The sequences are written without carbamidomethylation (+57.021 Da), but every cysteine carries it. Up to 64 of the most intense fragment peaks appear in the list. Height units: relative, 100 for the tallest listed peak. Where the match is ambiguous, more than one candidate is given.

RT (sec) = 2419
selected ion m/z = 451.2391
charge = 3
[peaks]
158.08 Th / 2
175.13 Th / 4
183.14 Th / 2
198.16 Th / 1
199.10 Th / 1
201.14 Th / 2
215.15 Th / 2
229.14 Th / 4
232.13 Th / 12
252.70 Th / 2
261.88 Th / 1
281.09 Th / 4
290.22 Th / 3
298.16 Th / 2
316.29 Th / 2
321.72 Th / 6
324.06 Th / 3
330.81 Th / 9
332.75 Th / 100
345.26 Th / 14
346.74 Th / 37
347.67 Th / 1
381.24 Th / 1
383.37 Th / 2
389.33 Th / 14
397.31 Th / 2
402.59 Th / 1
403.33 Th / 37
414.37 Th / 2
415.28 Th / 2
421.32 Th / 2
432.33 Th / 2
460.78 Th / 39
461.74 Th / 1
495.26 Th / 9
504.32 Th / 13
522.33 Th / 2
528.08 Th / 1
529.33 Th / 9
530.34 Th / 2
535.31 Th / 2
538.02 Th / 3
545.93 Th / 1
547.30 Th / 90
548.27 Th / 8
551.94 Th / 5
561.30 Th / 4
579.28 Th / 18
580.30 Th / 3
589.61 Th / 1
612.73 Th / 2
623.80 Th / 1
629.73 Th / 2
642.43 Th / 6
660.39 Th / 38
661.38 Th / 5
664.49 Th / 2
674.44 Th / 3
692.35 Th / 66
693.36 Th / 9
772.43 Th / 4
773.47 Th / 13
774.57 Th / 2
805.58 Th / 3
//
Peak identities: y2-NH3 at 229.14, b2 at 232.13, y3 at 345.26, b6²⁺ at 346.74, b7²⁺ at 403.33, b4 at 432.33, b9-H2O²⁺ at 495.26, b9²⁺ at 504.32, y5-H2O at 529.33, y5 at 547.30, y5+i at 548.27, y6 at 660.39, y6+i at 661.38, b6-H2O at 674.44, b6 at 692.35, b6+i at 693.36, b7 at 805.58
Candidate peptides: {"CALSLFLMAVNI": "80%"}

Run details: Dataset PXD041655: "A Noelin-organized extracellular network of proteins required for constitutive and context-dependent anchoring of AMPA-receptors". The study covers Mus musculus and Rattus norvegicus. The study asks how secreted Noelin (olfactomedin) proteins organize an extracellular network that anchors AMPA-type glutamate receptors. Solubilized brain membrane fractions from wild-type and Noelin knockout mice were affinity-purified with antibodies against Noelin-1, a His tag or the AMPA receptor subunits GluA1-4, and the co-purified proteins were identified by mass spectrometry. The peptides come from proteins digested with trypsin. Fragmentation | CID. MS2 resolution: low (0.5 m/z tolerance).